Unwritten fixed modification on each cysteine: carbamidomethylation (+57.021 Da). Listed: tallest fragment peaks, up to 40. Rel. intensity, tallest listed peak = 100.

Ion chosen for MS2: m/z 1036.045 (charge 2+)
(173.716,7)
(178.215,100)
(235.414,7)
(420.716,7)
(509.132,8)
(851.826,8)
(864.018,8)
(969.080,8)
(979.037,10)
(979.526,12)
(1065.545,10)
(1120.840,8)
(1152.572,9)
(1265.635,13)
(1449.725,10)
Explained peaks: 1065.55 is y8, 1152.57 is y9 +S, 1265.64 is y10 +L, 979.04 is y17^2
Rank 1: NPPLAEALLSGDLEK(gg)FSR
Assignment confidence: about even

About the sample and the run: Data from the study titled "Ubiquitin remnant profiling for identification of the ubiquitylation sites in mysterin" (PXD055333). Origin (species): Homo sapiens. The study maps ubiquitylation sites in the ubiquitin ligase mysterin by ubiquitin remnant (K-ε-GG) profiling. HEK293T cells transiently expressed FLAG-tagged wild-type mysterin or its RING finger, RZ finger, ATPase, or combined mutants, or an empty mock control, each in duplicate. The sample: strain: HEK293T; material: cells; genotype: mysterin ATPase mutant (K2426A/K2775A) overexpression; extract: K-ε-GG ubiquitin remnant peptide enrichment. The protease used was trypsin. Peptides were fragmented with HCD and the spectra were recorded on Orbitrap Fusion Lumos.